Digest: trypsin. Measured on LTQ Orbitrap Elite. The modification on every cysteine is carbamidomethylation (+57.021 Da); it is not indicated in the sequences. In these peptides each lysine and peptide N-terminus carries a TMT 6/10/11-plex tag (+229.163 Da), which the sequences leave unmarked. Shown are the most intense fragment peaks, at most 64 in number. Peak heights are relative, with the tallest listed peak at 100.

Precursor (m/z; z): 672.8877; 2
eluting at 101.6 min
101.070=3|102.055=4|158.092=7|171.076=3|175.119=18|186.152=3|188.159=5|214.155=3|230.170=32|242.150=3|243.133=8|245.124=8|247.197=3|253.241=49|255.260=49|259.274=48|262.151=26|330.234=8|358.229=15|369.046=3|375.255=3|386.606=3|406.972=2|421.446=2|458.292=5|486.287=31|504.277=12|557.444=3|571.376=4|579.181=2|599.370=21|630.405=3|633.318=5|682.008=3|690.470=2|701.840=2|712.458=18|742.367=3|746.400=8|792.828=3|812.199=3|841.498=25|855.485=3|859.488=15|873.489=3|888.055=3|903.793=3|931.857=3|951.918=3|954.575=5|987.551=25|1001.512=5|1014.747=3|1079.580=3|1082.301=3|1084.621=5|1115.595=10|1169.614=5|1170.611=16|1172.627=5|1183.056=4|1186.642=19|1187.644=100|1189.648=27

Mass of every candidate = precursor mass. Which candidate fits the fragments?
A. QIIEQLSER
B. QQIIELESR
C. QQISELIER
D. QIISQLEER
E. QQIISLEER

B, peptide QQIIELESR. Matched b and y ion counts: 6 for A, 13 for B, 7 for C, 3 for D and 9 for E.

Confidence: very strong, 99%
Interpreted peaks: {"y1": 175.119, "y2": 262.151, "y4": 504.277, "y5": 633.318, "y6": 746.400, "y7": 859.488, "y8": 987.551, "b1": 358.229, "b2": 486.287, "b3": 599.370, "b4": 712.458, "b5": 841.498, "b6": 954.575, "y1-NH3": 158.092, "y2-NH3": 245.124, "a1": 330.234, "a2": 458.292, "a3": 571.376, "imm. Q": 101.070, "imm. E": 102.055, "cleaved tag": 230.170}